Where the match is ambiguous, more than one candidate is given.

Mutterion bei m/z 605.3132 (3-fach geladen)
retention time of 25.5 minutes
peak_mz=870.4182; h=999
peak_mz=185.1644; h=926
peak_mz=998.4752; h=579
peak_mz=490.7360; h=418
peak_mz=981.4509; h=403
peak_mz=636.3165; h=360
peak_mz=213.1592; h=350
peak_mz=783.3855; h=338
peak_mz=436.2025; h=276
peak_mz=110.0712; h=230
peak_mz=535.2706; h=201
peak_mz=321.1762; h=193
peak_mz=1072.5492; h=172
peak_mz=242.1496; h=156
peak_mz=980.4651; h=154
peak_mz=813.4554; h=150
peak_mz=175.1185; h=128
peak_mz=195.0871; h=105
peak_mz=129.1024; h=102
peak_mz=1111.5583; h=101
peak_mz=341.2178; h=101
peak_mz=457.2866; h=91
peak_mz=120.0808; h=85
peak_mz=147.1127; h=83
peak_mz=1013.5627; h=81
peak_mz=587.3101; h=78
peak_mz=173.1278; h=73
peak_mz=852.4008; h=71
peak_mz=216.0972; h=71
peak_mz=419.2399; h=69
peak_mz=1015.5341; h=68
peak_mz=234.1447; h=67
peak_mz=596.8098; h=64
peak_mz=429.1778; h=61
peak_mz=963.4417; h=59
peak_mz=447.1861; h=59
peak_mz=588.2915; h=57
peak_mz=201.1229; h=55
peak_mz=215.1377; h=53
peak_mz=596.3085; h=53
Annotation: y1+ +K = 147.11; y4+ +PGR = 457.29; y8+ = 813.46; y10+ +TV = 1013.56; a2+ = 129.10
Top hit: VGGEETEVTVGGLEPGRK (confidence 0.60); else something unlisted (confidence 0.40)
Observed mass: 1812.918 Da

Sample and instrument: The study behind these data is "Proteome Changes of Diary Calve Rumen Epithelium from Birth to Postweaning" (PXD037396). The sample analysed here came from Bos taurus. Experimental condition: strain: Holstein; material: rumen epithelium. The protease used was trypsin. Spectra from Q Exactive HF, fragmentation method HCD.